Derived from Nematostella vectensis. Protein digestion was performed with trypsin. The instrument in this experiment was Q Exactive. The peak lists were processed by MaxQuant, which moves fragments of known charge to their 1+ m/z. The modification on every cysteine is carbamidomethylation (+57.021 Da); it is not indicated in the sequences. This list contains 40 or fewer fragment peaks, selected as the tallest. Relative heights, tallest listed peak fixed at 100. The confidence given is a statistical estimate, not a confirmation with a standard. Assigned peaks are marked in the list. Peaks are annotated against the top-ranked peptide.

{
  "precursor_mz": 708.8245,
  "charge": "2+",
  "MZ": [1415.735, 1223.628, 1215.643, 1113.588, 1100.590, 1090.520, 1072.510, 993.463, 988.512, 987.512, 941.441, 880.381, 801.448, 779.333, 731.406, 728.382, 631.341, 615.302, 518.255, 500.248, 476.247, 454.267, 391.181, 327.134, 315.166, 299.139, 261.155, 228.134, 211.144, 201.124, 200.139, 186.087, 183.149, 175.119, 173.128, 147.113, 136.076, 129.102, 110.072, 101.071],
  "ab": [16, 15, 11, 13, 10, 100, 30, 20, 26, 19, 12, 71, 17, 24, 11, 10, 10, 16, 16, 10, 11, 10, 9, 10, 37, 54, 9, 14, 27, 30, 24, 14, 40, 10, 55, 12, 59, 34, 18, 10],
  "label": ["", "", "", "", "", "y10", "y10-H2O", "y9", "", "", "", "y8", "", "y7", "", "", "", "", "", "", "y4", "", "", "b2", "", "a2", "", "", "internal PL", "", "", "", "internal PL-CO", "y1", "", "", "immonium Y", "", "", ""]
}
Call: YYPLTGMDEATR [99%]
Chemical formula: C62H93N15O21S | Precursor mass error: -3.3 ppm | Explained intensity: 48% | Cleavages seen: 6 of 11 | Neutral mass: 1415.634 Da | Order not fixed by the main ion series: G6-D8, E9-T11